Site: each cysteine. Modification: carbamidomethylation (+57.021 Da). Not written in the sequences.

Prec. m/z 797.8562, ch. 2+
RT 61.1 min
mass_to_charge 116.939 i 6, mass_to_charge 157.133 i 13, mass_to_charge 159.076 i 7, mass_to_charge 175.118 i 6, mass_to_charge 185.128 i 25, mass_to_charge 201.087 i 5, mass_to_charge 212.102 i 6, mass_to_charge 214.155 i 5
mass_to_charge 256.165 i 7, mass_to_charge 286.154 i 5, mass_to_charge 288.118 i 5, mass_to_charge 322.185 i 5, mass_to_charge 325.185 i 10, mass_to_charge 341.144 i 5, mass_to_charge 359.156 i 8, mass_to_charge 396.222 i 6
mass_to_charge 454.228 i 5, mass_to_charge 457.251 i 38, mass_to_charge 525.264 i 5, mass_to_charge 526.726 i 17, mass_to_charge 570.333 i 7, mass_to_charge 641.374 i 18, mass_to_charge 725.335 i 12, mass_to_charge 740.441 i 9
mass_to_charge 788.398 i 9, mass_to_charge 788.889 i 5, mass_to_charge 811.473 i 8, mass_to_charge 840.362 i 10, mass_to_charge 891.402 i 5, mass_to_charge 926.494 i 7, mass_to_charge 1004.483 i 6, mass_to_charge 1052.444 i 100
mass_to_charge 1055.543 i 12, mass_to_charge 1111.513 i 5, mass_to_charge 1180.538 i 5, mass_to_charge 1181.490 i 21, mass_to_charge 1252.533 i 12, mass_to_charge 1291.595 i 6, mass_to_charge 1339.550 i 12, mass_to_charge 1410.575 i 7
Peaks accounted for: 1052.444 y9, 185.128 b2, 1181.490 y10, 526.726 y9++, 157.133 a2, 1252.533 y11, 725.335 y6, 1339.550 y12, 840.362 y7, 325.185 b4-H2O, 359.156 int. ASAE, 256.165 b3, 1410.575 y13, 159.076 int. AS, 396.222 b5-H2O, 175.118 y1, 201.087 int. AE, 525.264 b6-H2O, 288.118 int. SAE, 322.185 y2
First choice: ALASAEPDDGCSVFR - fairly high, 90%
Modified residues: only the fixed ones | Calculated mass: 1593.7093 Da | Explained intensity: 63% | Peptide ends: one end was not made by the enzyme | Order taken from the database: A1-L2, P7-D8, G10-V13

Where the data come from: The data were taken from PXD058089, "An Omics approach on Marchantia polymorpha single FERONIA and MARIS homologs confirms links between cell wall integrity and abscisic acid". The sample under study is from Marchantia polymorpha. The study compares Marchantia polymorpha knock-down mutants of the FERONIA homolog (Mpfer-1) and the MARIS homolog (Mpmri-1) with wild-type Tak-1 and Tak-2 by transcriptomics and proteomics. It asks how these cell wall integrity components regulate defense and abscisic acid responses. Conditions of this sample: run type: fraction series; material: thallus with rhizoids; pooled conditions: Tak-1, Tak-2, Mpfer-1, Mpmri-1; extract: strong cation exchange fractionation; fraction: SCX fraction 5. The digesting enzyme was trypsin. Spectra were recorded on Q Exactive Plus using HCD fragmentation.